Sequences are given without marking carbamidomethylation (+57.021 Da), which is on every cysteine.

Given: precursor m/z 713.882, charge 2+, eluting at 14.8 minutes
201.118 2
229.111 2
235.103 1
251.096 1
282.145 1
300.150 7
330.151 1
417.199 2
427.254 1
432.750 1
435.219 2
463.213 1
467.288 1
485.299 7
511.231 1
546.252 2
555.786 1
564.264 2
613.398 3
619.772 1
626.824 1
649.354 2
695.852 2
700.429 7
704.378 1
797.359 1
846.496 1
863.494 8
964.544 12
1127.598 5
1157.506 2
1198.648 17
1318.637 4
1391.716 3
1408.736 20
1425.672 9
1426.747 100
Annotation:
485.299: y4
613.398: y5 +K
700.429: y6 +S
863.494: y7 +Y
964.544: y8 +T
1127.598: y9 +Y
1198.648: y10 +A
649.354: y11^2+ +V
300.150: b3 +EVA
463.213: b4 +Y
564.264: b5 +T
555.786: y9-NH3^2+
282.145: b3-H2O
546.252: b5-H2O
435.219: a4
1426.747: parent
Candidate: EVAYTYSKPLQK - 0.99
Modifications: none; Formula: C66H103N15O20; Calculated monoisotopic mass: 1425.7504 Da

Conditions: Digestion was done with trypsin.